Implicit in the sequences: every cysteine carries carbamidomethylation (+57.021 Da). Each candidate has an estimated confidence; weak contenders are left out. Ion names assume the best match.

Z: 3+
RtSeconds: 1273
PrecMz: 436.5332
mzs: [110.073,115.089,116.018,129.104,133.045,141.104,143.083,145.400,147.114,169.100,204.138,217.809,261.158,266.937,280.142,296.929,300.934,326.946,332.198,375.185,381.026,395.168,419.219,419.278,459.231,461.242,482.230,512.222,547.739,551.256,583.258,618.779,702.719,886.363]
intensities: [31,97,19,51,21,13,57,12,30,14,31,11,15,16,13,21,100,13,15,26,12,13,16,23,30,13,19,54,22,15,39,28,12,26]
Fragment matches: 110.073 = imm. H, 115.089 = a2, 129.104 = y1-H2O, 143.083 = b2, 147.114 = y1, 261.158 = y2, 280.142 = AAH internal, 332.198 = y3, 461.242 = y4, 512.222 = y8 2+, 547.739 = y9 2+, 551.256 = y10-CH4SO 2+, 583.258 = y10 2+, 618.779 = y11 2+, 886.363 = y7
Potential peptides:
#1 AAAAHDYM(+15.99)EANK [99%]
Chemical formula: C54H82N16O20S; Precursor mass error: +12.7 ppm; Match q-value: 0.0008; Precursor neutral mass: 1306.578 Da; Order not fixed by the main ion series: D6-M8

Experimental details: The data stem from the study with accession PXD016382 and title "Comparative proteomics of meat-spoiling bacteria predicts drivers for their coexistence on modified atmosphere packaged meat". The sample: material: bacterial cells; medium: meat simulation medium; time: exponential growth phase. The peptides come from proteins digested with trypsin. Acquisition details: instrument Q Exactive HF-X, fragmentation HCD.